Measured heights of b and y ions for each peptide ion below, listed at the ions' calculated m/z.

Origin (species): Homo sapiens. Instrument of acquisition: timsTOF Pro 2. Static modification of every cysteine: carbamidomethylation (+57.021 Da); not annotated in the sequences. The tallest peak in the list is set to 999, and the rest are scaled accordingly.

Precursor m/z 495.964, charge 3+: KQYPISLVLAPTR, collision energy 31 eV
{257.161, 39} b2
{276.167, 248} y2
{359.200, 157} b6²⁺
{373.219, 731} y3
{420.224, 786} b3
{444.257, 999} y4
{465.276, 180} b8²⁺
{517.277, 226} b4
{557.337, 469} b10²⁺
{557.341, 752} y5
{630.361, 220} b5
{656.387, 117} b12²⁺
{656.409, 383} y6
{717.393, 379} b6
{769.493, 132} y7
{830.477, 312} b7
{856.525, 172} y8
{929.545, 85} b8
{969.609, 90} y9
{1066.662, 104} y10

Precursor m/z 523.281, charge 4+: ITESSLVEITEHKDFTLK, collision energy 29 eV
{361.245, 305} y3
{518.246, 325} b5
{559.796, 364} y9²⁺
{616.338, 497} y10²⁺
{623.340, 225} y5
{631.330, 175} b6
{680.859, 999} y11²⁺
{730.393, 260} y12²⁺
{730.398, 362} b7
{751.435, 286} y6
{859.441, 161} b8
{888.494, 286} y7
{972.502, 242} b17²⁺
{972.525, 183} b9
{1017.536, 203} y8
{1118.584, 297} y9

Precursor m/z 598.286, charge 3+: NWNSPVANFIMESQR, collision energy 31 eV
{301.130, 457} b2
{382.192, 226} y6²⁺
{390.210, 264} y3
{415.172, 201} b3
{455.726, 391} y7²⁺
{502.204, 328} b4
{519.252, 333} y4
{599.257, 355} b5
{646.327, 96} y11²⁺
{650.293, 999} y5
{698.326, 325} b6
{763.377, 614} y6
{769.363, 493} b7
{883.406, 138} b8
{910.445, 446} y7
{1024.488, 143} y8
{1030.474, 344} b9
{1095.525, 198} y9

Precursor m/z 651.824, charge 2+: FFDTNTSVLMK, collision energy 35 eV
{278.153, 522} y2
{295.144, 736} b2
{391.237, 555} y3
{410.171, 579} b3
{490.306, 230} y4
{511.219, 542} b4
{577.338, 579} y5
{678.385, 679} y6
{792.428, 979} y7
{813.341, 440} b7
{893.476, 362} y8
{912.410, 555} b8
{1008.503, 999} y9
{1155.571, 530} y10
{1156.534, 193} b10

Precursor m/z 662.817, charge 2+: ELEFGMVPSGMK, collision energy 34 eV
{372.177, 422} b3
{422.207, 567} y4
{519.245, 368} b4
{519.260, 999} y5
{576.266, 278} b5
{618.328, 628} y6
{749.368, 326} y7
{806.375, 600} b7
{806.390, 338} y8
{953.458, 582} y9
{1082.501, 275} y10

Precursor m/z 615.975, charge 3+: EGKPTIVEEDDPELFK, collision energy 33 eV
{294.181, 384} y2
{315.166, 334} b3
{317.184, 419} y5²⁺
{407.265, 331} y3
{513.267, 440} b5
{536.308, 381} y4
{561.253, 674} y9²⁺
{610.788, 354} y10²⁺
{626.351, 999} b6
{633.361, 844} y5
{725.419, 384} b7
{748.388, 706} y6
{854.462, 372} b8
{863.415, 393} y7
{992.457, 164} y8
{1121.500, 498} y9
{1213.558, 272} b11
{1220.568, 202} y10

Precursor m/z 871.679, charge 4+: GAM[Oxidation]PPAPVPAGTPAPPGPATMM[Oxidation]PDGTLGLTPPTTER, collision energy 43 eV
{276.101, 365} b3
{350.685, 561} y6²⁺
{373.154, 181} b4
{401.209, 383} y7²⁺
{506.257, 267} y4
{541.244, 524} b6
{603.310, 610} y5
{700.362, 999} y6
{727.878, 337} y14²⁺
{737.365, 417} b8
{801.396, 401} y15²⁺
{801.410, 895} y7
{834.418, 313} b9
{914.494, 273} y8
{962.476, 423} b11
{971.516, 264} y9
{1063.524, 221} b12
{1078.522, 377} y21²⁺
{1084.600, 187} y10
{1127.048, 310} y22²⁺
{1162.567, 408} y23²⁺
{1231.614, 352} b14

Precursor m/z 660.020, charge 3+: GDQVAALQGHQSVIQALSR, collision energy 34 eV
{262.151, 652} y2
{301.114, 578} b3
{400.183, 285} b4
{446.272, 517} y4
{471.220, 557} b5
{542.257, 438} b6
{569.820, 197} y10²⁺
{574.331, 547} y5
{598.331, 466} y11²⁺
{655.341, 418} b7
{662.360, 578} y12²⁺
{687.415, 581} y6
{718.902, 652} y13²⁺
{754.421, 676} y14²⁺
{783.400, 302} b8
{786.483, 387} y7
{789.939, 999} y15²⁺
{839.473, 455} y16²⁺
{840.421, 384} b9
{873.515, 262} y8
{903.503, 544} y17²⁺
{1001.574, 336} y9
{1138.633, 255} y10
{1195.654, 486} y11
{1323.713, 306} y12

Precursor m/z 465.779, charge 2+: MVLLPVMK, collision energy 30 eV
{231.116, 535} b2
{278.153, 755} y2
{344.200, 528} b3
{377.222, 411} y3
{474.274, 999} y4
{587.359, 308} y5
{700.443, 634} y6
{799.511, 421} y7

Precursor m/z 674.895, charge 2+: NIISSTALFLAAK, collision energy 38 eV
{228.134, 702} b2
{289.187, 630} y3
{341.218, 827} b3
{402.271, 536} y4
{549.340, 874} y5
{662.424, 931} y6
{733.461, 692} y7
{834.508, 536} y8
{921.540, 583} y9
{1008.572, 999} y10
{1121.656, 468} y11

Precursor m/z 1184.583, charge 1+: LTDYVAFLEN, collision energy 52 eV
{493.229, 502} b4
{522.256, 546} y4
{592.298, 508} b5
{593.293, 999} y5
{663.335, 770} b6
{810.403, 459} b7
{855.425, 901} y7
{923.487, 562} b8
{1052.530, 579} b9

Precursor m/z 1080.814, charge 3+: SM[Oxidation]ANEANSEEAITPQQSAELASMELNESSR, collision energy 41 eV
{620.234, 993} b6
{938.939, 872} y17²⁺
{989.463, 999} y18²⁺
{1052.468, 216} y9
{1123.505, 884} y10
{1150.432, 579} b11
{1263.516, 420} b12

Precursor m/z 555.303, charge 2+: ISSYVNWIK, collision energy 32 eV
{201.123, 657} b2
{260.197, 295} y2
{446.276, 999} y3
{560.319, 652} y4
{659.388, 823} y5
{822.451, 519} y6
{909.483, 585} y7
{963.493, 571} b8
{996.515, 733} y8

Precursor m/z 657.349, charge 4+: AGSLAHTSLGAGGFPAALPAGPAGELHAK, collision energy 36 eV
{355.209, 433} y3
{363.182, 258} b8²⁺
{411.727, 502} y8²⁺
{440.238, 192} y9²⁺
{468.293, 488} y4
{512.265, 623} b12²⁺
{524.283, 999} y11²⁺
{537.278, 327} b6
{540.775, 606} b13²⁺
{597.336, 304} y5
{616.343, 316} y13²⁺
{638.326, 212} b7
{654.357, 502} y6
{700.388, 562} y15²⁺
{725.358, 614} b8
{725.394, 755} y7
{790.415, 258} b18²⁺
{822.447, 304} y8
{838.442, 393} b9
{874.460, 261} b20²⁺
{879.468, 402} y9
{895.463, 502} b10
{950.505, 187} y10
{951.497, 253} b22²⁺
{951.515, 276} y21²⁺
{966.500, 353} b11
{1047.558, 339} y11
{1080.543, 253} b13
{1160.642, 244} y12
{1227.612, 293} b14
{1302.716, 368} y14